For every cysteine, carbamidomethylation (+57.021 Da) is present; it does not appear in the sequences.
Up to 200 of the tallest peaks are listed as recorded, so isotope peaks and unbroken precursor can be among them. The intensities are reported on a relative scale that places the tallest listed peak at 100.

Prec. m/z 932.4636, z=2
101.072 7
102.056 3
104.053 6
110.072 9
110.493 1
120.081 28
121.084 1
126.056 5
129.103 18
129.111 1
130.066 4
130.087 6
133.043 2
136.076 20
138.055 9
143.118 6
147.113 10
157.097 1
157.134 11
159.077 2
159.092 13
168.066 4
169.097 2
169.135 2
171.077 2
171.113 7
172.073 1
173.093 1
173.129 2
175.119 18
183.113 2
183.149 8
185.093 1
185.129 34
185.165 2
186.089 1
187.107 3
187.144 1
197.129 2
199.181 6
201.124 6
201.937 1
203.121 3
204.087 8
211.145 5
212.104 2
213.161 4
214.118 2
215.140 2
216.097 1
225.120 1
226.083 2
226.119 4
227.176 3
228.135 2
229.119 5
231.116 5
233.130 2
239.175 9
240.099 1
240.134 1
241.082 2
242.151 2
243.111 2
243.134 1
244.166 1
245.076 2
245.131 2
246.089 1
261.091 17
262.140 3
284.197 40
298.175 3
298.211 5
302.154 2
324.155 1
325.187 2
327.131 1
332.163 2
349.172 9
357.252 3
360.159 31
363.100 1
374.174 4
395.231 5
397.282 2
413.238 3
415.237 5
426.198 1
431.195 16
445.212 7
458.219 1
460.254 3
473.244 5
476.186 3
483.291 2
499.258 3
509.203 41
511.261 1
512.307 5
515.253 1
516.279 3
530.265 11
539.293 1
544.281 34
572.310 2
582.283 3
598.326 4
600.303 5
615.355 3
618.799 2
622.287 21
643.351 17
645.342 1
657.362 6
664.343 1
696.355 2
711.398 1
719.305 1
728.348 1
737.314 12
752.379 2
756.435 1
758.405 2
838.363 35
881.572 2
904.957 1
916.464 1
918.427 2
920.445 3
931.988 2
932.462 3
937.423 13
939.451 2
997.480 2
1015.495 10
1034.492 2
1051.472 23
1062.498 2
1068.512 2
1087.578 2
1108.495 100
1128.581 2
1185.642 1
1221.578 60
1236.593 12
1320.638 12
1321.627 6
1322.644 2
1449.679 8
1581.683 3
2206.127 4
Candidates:
* LAVMEVLGNVTDICSDK | 99%
Mods: only the fixed ones | Elemental formula: C78H134N20O28S2 | Monoisotopic mass: 1862.9118 Da | Precursor error: +0.5 ppm | Matched intensity: 63% | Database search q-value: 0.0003 | Organism: Trypanosoma brucei | Order not fixed by the main ion series: L1-A2
Ions assigned: 147.11 = y1; 262.14 = y2; 349.17 = y3; 509.20 = y4; 622.29 = y5; 737.31 = y6; 838.36 = y7; 937.42 = y8; 1051.47 = y9; 1108.50 = y10; 1221.58 = y11; 1320.64 = y12; 1449.68 = y13; 185.13 = b2; 284.20 = b3; 415.24 = b4; 544.28 = b5; 643.35 = b6; 756.44 = b7; 129.10 = y1-H2O; 130.09 = y1-NH3; 719.31 = y6-H2O; 157.13 = a2; 615.36 = a6; 932.46 = p^2; 143.12 = internal AV-CO; 171.11 = internal AV; 172.07 = internal GN; 173.13 = internal VT-CO; 183.11 = internal VT-H2O; 185.17 = internal VL-CO; 201.12 = internal VT; 203.12 = internal VM-CO; 213.16 = internal VL; 214.12 = internal NV; 229.12 = internal EV; 231.12 = internal VM; 261.09 = internal ME; 302.15 = internal AVM; 360.16 = internal VME; 363.10 = internal CSD; 431.20 = internal AVME; 473.24 = internal MEVL; 102.06 = immonium E; 104.05 = immonium M; 133.04 = immonium C(cam)

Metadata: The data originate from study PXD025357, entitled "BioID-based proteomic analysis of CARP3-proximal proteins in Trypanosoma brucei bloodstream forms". Sampled organism(s): Trypanosoma brucei. The sample: material: cells; time: bloodstream form. Proteins were digested with trypsin. Measured on Q Exactive. Processing: isotope clusters collapsed and converted to charge 1; other peaks left as measured.